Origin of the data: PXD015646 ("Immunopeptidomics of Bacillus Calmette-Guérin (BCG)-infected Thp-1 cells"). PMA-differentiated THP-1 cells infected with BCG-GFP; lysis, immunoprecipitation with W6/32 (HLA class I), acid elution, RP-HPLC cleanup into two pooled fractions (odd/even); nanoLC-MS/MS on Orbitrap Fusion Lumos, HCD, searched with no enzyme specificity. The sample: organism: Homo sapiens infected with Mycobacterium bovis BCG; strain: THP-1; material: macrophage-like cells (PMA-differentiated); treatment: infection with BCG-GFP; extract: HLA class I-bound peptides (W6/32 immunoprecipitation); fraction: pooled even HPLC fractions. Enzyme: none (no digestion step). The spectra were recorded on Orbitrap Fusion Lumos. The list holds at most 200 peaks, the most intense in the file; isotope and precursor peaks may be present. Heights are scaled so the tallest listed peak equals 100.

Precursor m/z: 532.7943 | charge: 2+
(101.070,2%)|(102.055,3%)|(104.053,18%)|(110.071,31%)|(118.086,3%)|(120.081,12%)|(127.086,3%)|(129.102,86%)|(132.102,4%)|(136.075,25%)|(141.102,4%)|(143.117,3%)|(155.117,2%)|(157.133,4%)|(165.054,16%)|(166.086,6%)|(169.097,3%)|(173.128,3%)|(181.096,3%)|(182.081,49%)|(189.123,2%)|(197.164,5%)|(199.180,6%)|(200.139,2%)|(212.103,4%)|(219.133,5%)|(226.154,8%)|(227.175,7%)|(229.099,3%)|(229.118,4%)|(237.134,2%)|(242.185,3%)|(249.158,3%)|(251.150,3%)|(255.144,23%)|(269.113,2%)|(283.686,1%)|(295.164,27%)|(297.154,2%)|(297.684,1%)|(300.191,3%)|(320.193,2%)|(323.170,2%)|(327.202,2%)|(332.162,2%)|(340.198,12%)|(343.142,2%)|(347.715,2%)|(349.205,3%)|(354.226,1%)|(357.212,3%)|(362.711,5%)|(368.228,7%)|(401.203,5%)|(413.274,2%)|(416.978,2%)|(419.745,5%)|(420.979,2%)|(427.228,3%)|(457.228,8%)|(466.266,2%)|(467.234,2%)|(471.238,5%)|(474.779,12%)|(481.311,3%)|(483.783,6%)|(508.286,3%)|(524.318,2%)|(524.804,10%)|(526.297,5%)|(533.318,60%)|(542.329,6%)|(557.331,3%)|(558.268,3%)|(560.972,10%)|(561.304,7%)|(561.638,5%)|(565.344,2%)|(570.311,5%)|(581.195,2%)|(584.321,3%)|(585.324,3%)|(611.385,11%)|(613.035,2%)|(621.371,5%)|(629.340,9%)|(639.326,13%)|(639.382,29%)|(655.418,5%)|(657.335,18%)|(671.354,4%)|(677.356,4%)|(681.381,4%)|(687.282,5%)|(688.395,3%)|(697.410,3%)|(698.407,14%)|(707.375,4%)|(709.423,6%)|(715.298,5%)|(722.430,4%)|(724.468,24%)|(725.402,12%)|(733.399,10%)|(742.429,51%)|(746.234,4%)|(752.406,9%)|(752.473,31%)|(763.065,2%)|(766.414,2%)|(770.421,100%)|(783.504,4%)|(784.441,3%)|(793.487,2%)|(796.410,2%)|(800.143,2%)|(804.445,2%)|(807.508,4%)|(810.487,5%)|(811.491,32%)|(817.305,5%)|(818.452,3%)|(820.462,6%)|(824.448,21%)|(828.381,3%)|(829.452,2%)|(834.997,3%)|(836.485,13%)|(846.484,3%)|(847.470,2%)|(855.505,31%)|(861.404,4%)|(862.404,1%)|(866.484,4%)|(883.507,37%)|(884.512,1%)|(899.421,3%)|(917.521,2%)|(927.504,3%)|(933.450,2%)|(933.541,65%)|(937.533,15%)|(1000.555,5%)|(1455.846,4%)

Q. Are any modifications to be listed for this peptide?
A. No, nothing to report.

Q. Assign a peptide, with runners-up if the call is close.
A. MPNKSVLLY
Confidence: 99%
Other possibilities: nothing close

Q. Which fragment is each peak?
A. imm(M) 104.053, imm(Y) 136.075, y1 182.081, b2 229.099, y2 295.164, int. SVL 300.191, int. PNK 340.198, b3 343.142, int. SVLL 413.274, int. PNKS 427.228, b4 471.238, int. PNKSV 526.297, b5 558.268, a6 629.340, b6-H2O 639.326, int. PNKSVL 639.382, b6 657.335, a7 742.429, b7-H2O 752.406, b7 770.421, y7 836.485, a8 855.505, b8-NH3 866.484, b8 883.507, b8 13C 884.512, y8 933.541

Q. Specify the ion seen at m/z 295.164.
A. The identity of the m/z 295.164 peak is y2: the last 2 residues (LY), charge 1+.

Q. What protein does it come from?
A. Atypical chemokine receptor 3 (ACKR3, P25106, Homo sapiens), residues 37 to 45.